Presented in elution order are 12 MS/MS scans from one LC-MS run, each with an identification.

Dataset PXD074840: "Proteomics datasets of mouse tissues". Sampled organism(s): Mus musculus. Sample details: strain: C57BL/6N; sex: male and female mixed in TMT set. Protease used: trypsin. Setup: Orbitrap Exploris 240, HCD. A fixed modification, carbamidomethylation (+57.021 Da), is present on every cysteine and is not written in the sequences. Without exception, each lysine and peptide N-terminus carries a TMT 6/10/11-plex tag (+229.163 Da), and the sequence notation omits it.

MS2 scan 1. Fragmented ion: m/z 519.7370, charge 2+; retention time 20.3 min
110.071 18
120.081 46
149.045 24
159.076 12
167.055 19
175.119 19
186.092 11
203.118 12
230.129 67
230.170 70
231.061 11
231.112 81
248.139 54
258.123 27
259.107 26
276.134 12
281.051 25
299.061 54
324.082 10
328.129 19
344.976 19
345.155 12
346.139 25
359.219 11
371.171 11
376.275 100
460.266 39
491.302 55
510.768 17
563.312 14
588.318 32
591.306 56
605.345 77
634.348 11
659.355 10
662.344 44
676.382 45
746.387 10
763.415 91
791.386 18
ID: ETMAEND (confidence 90%)
Identified fragments:
110.071 18 none
120.081 46 none
149.045 24 none
159.076 12 none
167.055 19 none
175.119 19 none
186.092 11 none
203.118 12 none
230.129 67 none
230.170 70 none
231.061 11 y2-NH3
231.112 81 none
248.139 54 none
258.123 27 none
259.107 26 none
276.134 12 none
281.051 25 none
299.061 54 none
324.082 10 none
328.129 19 none
344.976 19 none
345.155 12 none
346.139 25 none
359.219 11 b1
371.171 11 none
376.275 100 none
460.266 39 b2
491.302 55 none
510.768 17 none
563.312 14 a3
588.318 32 none
591.306 56 b3
605.345 77 none
634.348 11 a4
659.355 10 none
662.344 44 b4
676.382 45 none
746.387 10 none
763.415 91 none
791.386 18 b5

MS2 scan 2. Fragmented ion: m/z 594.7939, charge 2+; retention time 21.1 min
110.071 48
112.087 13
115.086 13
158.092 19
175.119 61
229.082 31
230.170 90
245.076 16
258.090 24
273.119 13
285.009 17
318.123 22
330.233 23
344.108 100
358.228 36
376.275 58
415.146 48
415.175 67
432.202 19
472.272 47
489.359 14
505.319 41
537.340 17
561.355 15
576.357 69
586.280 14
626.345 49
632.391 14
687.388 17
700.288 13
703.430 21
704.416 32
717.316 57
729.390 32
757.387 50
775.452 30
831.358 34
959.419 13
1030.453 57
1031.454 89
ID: QNPGMPCR (confidence 99%)
Identified fragments:
110.071 48 none
112.087 13 imm. R-NH3
115.086 13 none
158.092 19 y1-NH3
175.119 61 y1
229.082 31 none
230.170 90 cleaved tag
245.076 16 none
258.090 24 none
273.119 13 none
285.009 17 none
318.123 22 y2-NH3
330.233 23 a1
344.108 100 none
358.228 36 b1
376.275 58 none
415.146 48 none
415.175 67 y3-NH3
432.202 19 y3
472.272 47 b2
489.359 14 none
505.319 41 none
537.340 17 none
561.355 15 none
576.357 69 none
586.280 14 p-NH3 2+
626.345 49 b4
632.391 14 none
687.388 17 none
700.288 13 y6-NH3
703.430 21 none
704.416 32 none
717.316 57 y6
729.390 32 a5
757.387 50 b5
775.452 30 none
831.358 34 y7
959.419 13 none
1030.453 57 none
1031.454 89 none

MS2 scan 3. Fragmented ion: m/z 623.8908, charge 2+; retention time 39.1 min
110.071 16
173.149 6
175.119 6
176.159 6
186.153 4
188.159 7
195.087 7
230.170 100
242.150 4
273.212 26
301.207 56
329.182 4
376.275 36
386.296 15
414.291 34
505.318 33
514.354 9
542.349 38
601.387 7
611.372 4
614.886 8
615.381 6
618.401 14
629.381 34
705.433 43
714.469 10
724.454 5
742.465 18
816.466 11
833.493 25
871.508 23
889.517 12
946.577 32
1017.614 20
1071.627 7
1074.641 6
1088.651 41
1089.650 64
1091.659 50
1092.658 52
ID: ALQSIEK (confidence 99%)
Identified fragments:
110.071 16 none
173.149 6 none
175.119 6 none
176.159 6 none
186.153 4 none
188.159 7 none
195.087 7 none
230.170 100 cleaved tag
242.150 4 internal LQ
273.212 26 a1
301.207 56 b1
329.182 4 internal LQS
376.275 36 y1
386.296 15 a2
414.291 34 b2
505.318 33 y2
514.354 9 a3
542.349 38 b3
601.387 7 a4
611.372 4 b4-H2O
614.886 8 p-H2O 2+
615.381 6 p-NH3 2+
618.401 14 y3
629.381 34 b4
705.433 43 y4
714.469 10 a5
724.454 5 b5-H2O
742.465 18 b5
816.466 11 y5-NH3
833.493 25 y5
871.508 23 b6
889.517 12 none
946.577 32 y6
1017.614 20 none
1071.627 7 none
1074.641 6 none
1088.651 41 none
1089.650 64 none
1091.659 50 none
1092.658 52 none

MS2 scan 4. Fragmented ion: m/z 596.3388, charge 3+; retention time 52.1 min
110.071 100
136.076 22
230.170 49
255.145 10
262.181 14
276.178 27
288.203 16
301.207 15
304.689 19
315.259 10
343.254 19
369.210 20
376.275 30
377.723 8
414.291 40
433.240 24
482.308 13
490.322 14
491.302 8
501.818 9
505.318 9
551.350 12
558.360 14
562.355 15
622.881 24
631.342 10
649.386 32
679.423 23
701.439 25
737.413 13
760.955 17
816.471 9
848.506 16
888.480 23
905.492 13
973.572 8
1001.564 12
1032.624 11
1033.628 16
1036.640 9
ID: QICLSGLHSWK (confidence 95%)
Identified fragments:
110.071 100 imm. H
136.076 22 none
230.170 49 cleaved tag
255.145 10 none
262.181 14 none
276.178 27 none
288.203 16 none
301.207 15 none
304.689 19 none
315.259 10 none
343.254 19 none
369.210 20 none
376.275 30 y1
377.723 8 none
414.291 40 none
433.240 24 none
482.308 13 none
490.322 14 none
491.302 8 none
501.818 9 none
505.318 9 none
551.350 12 none
558.360 14 none
562.355 15 y2
622.881 24 none
631.342 10 b3
649.386 32 y3
679.423 23 none
701.439 25 none
737.413 13 none
760.955 17 none
816.471 9 none
848.506 16 none
888.480 23 b6
905.492 13 none
973.572 8 a7
1001.564 12 b7
1032.624 11 none
1033.628 16 none
1036.640 9 none

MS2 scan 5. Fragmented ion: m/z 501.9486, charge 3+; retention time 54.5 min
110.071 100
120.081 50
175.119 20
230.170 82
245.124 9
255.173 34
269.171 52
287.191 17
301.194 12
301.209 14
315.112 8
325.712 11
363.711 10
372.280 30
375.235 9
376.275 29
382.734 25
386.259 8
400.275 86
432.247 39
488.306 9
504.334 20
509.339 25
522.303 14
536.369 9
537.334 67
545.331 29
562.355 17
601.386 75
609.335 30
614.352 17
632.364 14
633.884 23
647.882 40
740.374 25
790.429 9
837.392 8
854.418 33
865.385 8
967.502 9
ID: GLHLNMSFISR (confidence 99%)
Identified fragments:
110.071 100 imm. H
120.081 50 imm. F
175.119 20 y1
230.170 82 cleaved tag
245.124 9 y2-NH3
255.173 34 none
269.171 52 b3 2+
287.191 17 b1
301.194 12 none
301.209 14 none
315.112 8 none
325.712 11 b4 2+
363.711 10 none
372.280 30 a2
375.235 9 y3
376.275 29 none
382.734 25 b5 2+
386.259 8 none
400.275 86 b2
432.247 39 none
488.306 9 none
504.334 20 none
509.339 25 a3
522.303 14 y4
536.369 9 none
537.334 67 b3
545.331 29 none
562.355 17 none
601.386 75 none
609.335 30 y5
614.352 17 none
632.364 14 none
633.884 23 none
647.882 40 none
740.374 25 y6
790.429 9 none
837.392 8 y7-NH3
854.418 33 y7
865.385 8 none
967.502 9 y8
Likely also present: AMLSTGFKIPQK, charge 4, m/z 502.81; its peaks: y1 376.275, b2 432.247, y2 504.334, b3 545.331, y3 601.386, b4 632.364, b6 790.429

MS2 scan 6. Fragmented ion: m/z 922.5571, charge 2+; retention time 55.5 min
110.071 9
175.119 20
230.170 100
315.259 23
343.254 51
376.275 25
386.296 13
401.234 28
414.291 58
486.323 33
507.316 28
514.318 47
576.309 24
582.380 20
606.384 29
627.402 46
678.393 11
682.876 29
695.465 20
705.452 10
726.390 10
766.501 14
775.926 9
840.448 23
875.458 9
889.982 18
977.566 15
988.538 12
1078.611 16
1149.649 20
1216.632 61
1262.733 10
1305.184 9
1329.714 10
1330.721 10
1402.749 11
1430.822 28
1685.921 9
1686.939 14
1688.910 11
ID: LAPALATGNTVVMK (confidence 99%)
Identified fragments:
110.071 9 none
175.119 20 none
230.170 100 cleaved tag
315.259 23 a1
343.254 51 b1
376.275 25 y1
386.296 13 a2
401.234 28 none
414.291 58 b2
486.323 33 none
507.316 28 y2
514.318 47 none
576.309 24 none
582.380 20 b4
606.384 29 y3
627.402 46 none
678.393 11 none
682.876 29 none
695.465 20 b5
705.452 10 y4
726.390 10 none
766.501 14 b6
775.926 9 none
840.448 23 none
875.458 9 none
889.982 18 none
977.566 15 y7
988.538 12 none
1078.611 16 y8
1149.649 20 y9
1216.632 61 none
1262.733 10 y10
1305.184 9 none
1329.714 10 none
1330.721 10 none
1402.749 11 none
1430.822 28 y12
1685.921 9 none
1686.939 14 none
1688.910 11 none
Likely also present: GNILPPNTEGYIGIR, charge 2, m/z 922.02; its peaks: y1 175.119, b2 401.234, b3 514.318, b4 627.402, y6 678.393, y11 1216.632, y12 1329.714

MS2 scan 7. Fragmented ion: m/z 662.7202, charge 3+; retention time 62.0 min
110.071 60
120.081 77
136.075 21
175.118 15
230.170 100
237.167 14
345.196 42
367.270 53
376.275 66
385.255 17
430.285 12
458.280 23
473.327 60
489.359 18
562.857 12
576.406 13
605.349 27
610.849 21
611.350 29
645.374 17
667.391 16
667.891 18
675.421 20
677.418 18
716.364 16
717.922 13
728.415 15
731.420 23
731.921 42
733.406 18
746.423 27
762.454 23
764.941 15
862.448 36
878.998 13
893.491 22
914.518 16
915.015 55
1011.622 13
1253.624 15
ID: DIFQEIYDKK (confidence 99%)
Identified fragments:
110.071 60 none
120.081 77 imm. F
136.075 21 imm. Y
175.118 15 none
230.170 100 cleaved tag
237.167 14 none
345.196 42 b1
367.270 53 y2 2+
376.275 66 y1
385.255 17 none
430.285 12 a2
458.280 23 b2
473.327 60 none
489.359 18 none
562.857 12 y5 2+
576.406 13 none
605.349 27 b3
610.849 21 none
611.350 29 none
645.374 17 none
667.391 16 none
667.891 18 none
675.421 20 none
677.418 18 none
716.364 16 none
717.922 13 none
728.415 15 none
731.420 23 none
731.921 42 none
733.406 18 b4
746.423 27 none
762.454 23 none
764.941 15 y8 2+
862.448 36 b5
878.998 13 none
893.491 22 none
914.518 16 none
915.015 55 none
1011.622 13 y4
1253.624 15 b8

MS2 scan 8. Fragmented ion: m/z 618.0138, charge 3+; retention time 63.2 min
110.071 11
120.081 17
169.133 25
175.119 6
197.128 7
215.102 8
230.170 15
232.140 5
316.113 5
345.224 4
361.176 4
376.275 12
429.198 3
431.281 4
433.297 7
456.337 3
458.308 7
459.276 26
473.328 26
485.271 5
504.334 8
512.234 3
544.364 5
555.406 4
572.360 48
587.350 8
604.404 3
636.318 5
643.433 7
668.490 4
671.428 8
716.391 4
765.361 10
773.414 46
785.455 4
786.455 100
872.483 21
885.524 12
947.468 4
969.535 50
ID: DAGYEISLGLMPK (confidence 90%)
Identified fragments:
110.071 11 none
120.081 17 none
169.133 25 none
175.119 6 none
197.128 7 none
215.102 8 none
230.170 15 cleaved tag
232.140 5 none
316.113 5 none
345.224 4 none
361.176 4 none
376.275 12 y1
429.198 3 none
431.281 4 none
433.297 7 none
456.337 3 none
458.308 7 none
459.276 26 none
473.328 26 y2
485.271 5 none
504.334 8 none
512.234 3 none
544.364 5 none
555.406 4 none
572.360 48 none
587.350 8 y3-NH3
604.404 3 none
636.318 5 b4
643.433 7 none
668.490 4 none
671.428 8 none
716.391 4 none
765.361 10 b5
773.414 46 none
785.455 4 none
786.455 100 none
872.483 21 none
885.524 12 none
947.468 4 b7-H2O
969.535 50 none

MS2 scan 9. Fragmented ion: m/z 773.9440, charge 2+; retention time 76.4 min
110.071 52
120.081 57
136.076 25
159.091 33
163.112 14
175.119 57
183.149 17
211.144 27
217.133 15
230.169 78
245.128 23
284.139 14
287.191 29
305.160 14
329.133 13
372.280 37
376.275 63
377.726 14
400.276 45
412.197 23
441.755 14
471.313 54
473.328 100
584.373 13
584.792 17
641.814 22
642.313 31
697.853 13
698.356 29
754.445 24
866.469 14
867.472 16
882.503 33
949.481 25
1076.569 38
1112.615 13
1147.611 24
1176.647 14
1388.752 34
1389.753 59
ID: GIAPWQVMLFR (confidence 99%)
Identified fragments:
110.071 52 none
120.081 57 imm. F
136.076 25 none
159.091 33 imm. W
163.112 14 none
175.119 57 y1
183.149 17 none
211.144 27 none
217.133 15 none
230.169 78 cleaved tag
245.128 23 none
284.139 14 none
287.191 29 b1
305.160 14 y2-NH3
329.133 13 none
372.280 37 a2
376.275 63 none
377.726 14 none
400.276 45 b2
412.197 23 internal PWQ
441.755 14 none
471.313 54 b3
473.328 100 none
584.373 13 none
584.792 17 none
641.814 22 none
642.313 31 none
697.853 13 none
698.356 29 none
754.445 24 b5
866.469 14 none
867.472 16 none
882.503 33 b6
949.481 25 none
1076.569 38 y8
1112.615 13 b8
1147.611 24 y9
1176.647 14 none
1388.752 34 none
1389.753 59 none

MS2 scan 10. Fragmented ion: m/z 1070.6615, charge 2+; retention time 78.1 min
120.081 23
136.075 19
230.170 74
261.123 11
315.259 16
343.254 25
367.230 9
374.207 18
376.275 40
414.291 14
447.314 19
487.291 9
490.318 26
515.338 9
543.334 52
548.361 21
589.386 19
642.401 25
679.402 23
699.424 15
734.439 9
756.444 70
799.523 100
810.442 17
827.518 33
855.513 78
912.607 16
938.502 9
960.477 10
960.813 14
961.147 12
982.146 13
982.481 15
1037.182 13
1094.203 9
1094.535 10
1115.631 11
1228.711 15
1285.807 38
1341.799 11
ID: IAEVGGVPYLLPLVNK (confidence 99%)
Identified fragments:
120.081 23 none
136.075 19 imm. Y
230.170 74 cleaved tag
261.123 11 internal PY
315.259 16 a1
343.254 25 b1
367.230 9 none
374.207 18 internal PYL
376.275 40 y1
414.291 14 b2
447.314 19 none
487.291 9 internal PYLL
490.318 26 y2
515.338 9 a3
543.334 52 b3
548.361 21 none
589.386 19 y3
642.401 25 b4
679.402 23 none
699.424 15 b5
734.439 9 none
756.444 70 b6
799.523 100 y5
810.442 17 none
827.518 33 a7
855.513 78 b7
912.607 16 y6
938.502 9 none
960.477 10 none
960.813 14 none
961.147 12 none
982.146 13 none
982.481 15 none
1037.182 13 none
1094.203 9 none
1094.535 10 none
1115.631 11 b9
1228.711 15 b10
1285.807 38 y9
1341.799 11 b11

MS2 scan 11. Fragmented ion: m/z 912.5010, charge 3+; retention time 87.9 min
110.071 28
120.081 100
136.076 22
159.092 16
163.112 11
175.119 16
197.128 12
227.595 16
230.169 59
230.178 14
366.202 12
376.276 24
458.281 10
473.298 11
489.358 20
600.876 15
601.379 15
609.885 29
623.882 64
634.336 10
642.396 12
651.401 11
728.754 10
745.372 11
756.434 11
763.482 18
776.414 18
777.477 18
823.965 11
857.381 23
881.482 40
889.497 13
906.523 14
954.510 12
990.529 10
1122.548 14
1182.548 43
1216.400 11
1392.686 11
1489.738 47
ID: LDGNFLKPPIPLDLMMCFR (confidence 90%)
Identified fragments:
110.071 28 none
120.081 100 imm. F
136.076 22 none
159.092 16 none
163.112 11 none
175.119 16 y1
197.128 12 none
227.595 16 none
230.169 59 cleaved tag
230.178 14 none
366.202 12 none
376.276 24 none
458.281 10 b2
473.298 11 none
489.358 20 none
600.876 15 none
601.379 15 none
609.885 29 none
623.882 64 b7 2+
634.336 10 none
642.396 12 none
651.401 11 none
728.754 10 none
745.372 11 y12 2+
756.434 11 none
763.482 18 none
776.414 18 b5
777.477 18 b10 2+
823.965 11 none
857.381 23 y6
881.482 40 none
889.497 13 b6
906.523 14 none
954.510 12 none
990.529 10 none
1122.548 14 none
1182.548 43 y9
1216.400 11 none
1392.686 11 y11
1489.738 47 y12

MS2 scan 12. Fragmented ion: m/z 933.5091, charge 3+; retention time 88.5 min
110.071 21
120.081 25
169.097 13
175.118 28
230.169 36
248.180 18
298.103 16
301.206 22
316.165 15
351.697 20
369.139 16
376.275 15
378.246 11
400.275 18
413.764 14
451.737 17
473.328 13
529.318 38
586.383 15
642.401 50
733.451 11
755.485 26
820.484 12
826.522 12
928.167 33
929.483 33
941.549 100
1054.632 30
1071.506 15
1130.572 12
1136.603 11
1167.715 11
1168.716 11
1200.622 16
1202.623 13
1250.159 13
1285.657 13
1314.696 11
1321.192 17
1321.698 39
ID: AVEILADIIQNSTLGEAEIERER (confidence 99%)
Identified fragments:
110.071 21 none
120.081 25 none
169.097 13 none
175.118 28 y1
230.169 36 cleaved tag
248.180 18 none
298.103 16 none
301.206 22 b1
316.165 15 none
351.697 20 y5 2+
369.139 16 none
376.275 15 none
378.246 11 none
400.275 18 b2
413.764 14 none
451.737 17 y7 2+
473.328 13 none
529.318 38 b3
586.383 15 none
642.401 50 b4
733.451 11 none
755.485 26 b5
820.484 12 none
826.522 12 b6
928.167 33 none
929.483 33 y16 2+
941.549 100 b7
1054.632 30 b8
1071.506 15 y9-NH3
1130.572 12 none
1136.603 11 none
1167.715 11 b9
1168.716 11 b9 iso1
1200.622 16 none
1202.623 13 none
1250.159 13 none
1285.657 13 none
1314.696 11 none
1321.192 17 none
1321.698 39 none